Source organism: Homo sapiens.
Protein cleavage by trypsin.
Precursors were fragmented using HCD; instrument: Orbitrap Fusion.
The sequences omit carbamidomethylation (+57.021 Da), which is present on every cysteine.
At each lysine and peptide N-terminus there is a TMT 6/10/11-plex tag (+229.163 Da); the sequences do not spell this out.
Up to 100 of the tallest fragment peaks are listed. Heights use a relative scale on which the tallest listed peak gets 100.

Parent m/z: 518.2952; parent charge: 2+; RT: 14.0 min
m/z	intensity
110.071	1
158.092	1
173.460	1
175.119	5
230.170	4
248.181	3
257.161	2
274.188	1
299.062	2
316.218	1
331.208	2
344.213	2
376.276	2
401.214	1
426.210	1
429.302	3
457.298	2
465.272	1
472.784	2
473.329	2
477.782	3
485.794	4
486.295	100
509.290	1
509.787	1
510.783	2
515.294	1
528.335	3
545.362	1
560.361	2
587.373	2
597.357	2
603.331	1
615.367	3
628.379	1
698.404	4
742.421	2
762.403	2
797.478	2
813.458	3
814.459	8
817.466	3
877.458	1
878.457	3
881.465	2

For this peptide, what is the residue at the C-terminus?
Arginine (R)

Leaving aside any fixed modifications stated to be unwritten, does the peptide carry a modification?
Yes. Modification(s): oxidation on M5.

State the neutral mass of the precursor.
1034.576 Da, where the mass equals 2 times (m/z − 1.00728).

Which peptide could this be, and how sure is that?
{"NIASM[Oxidation]VR": "99%"}

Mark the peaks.
m/z 158.092: y1-NH3+
m/z 175.119: y1+
m/z 230.170: tag ion
m/z 257.161: y2-NH3+
m/z 274.188: y2+
m/z 316.218: a1+
m/z 344.213: b1+
m/z 429.302: a2+
m/z 457.298: b2+
m/z 486.295: precursor-CH4SO++
m/z 509.290: precursor-H2O++
m/z 509.787: precursor-NH3++
m/z 515.294: y5-CH4SO+
m/z 528.335: b3+
m/z 587.373: a4+
m/z 597.357: b4-H2O+
m/z 615.367: b4+
m/z 628.379: y6-CH4SO+
m/z 698.404: b5-CH4SO+
m/z 762.403: b5+
m/z 797.478: b6-CH4SO+

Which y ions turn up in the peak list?
y1 and y2.